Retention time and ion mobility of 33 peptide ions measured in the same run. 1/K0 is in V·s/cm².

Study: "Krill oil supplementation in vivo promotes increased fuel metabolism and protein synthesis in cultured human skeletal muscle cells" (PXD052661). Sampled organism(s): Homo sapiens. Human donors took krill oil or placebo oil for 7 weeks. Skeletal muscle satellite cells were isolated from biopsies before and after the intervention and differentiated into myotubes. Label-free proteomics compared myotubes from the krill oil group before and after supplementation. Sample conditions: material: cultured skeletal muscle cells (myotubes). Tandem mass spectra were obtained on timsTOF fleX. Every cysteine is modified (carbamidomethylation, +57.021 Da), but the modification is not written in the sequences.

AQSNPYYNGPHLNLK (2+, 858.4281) RT 21.7 min; 1/K0 = 1.001
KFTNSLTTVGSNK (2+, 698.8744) RT 13.0 min; 1/K0 = 0.896
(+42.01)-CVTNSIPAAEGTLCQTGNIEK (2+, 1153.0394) RT 27.0 min; 1/K0 = 1.094
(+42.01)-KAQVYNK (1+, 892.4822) RT 12.3 min; 1/K0 = 1.238
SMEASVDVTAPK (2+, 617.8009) RT 18.6 min; 1/K0 = 0.869
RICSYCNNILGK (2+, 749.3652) RT 16.6 min; 1/K0 = 0.923
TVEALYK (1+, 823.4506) RT 13.3 min; 1/K0 = 1.204
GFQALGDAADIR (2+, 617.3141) RT 26.8 min; 1/K0 = 0.870
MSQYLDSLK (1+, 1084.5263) RT 21.7 min; 1/K0 = 1.275
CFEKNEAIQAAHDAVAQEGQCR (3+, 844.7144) RT 21.2 min; 1/K0 = 0.958
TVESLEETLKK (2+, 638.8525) RT 18.0 min; 1/K0 = 0.876
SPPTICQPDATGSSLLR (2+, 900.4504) RT 27.6 min; 1/K0 = 0.994
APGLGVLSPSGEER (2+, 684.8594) RT 24.8 min; 1/K0 = 0.886
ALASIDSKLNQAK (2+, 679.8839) RT 15.9 min; 1/K0 = 0.924
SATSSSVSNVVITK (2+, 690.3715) RT 17.2 min; 1/K0 = 0.886
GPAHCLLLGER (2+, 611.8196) RT 17.1 min; 1/K0 = 0.860
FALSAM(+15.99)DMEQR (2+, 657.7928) RT 23.4 min; 1/K0 = 0.876
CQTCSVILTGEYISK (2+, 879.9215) RT 28.5 min; 1/K0 = 0.995
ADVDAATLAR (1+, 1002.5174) RT 15.2 min; 1/K0 = 1.263
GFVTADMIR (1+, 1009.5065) RT 26.5 min; 1/K0 = 1.272
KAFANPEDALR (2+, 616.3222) RT 17.4 min; 1/K0 = 0.891
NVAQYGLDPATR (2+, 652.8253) RT 19.6 min; 1/K0 = 0.863
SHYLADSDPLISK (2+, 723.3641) RT 20.7 min; 1/K0 = 0.921
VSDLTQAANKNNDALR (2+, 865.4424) RT 13.6 min; 1/K0 = 1.024
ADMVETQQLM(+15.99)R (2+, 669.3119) RT 16.5 min; 1/K0 = 0.869
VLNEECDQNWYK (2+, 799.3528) RT 20.8 min; 1/K0 = 0.950
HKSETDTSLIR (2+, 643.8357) RT 8.2 min; 1/K0 = 0.861
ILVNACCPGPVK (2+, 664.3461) RT 20.5 min; 1/K0 = 0.865
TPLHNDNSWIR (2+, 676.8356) RT 16.8 min; 1/K0 = 0.883
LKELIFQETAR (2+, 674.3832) RT 22.4 min; 1/K0 = 0.897
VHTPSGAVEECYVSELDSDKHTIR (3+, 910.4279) RT 22.8 min; 1/K0 = 0.950
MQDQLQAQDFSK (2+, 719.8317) RT 18.7 min; 1/K0 = 0.889
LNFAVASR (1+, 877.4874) RT 19.9 min; 1/K0 = 1.247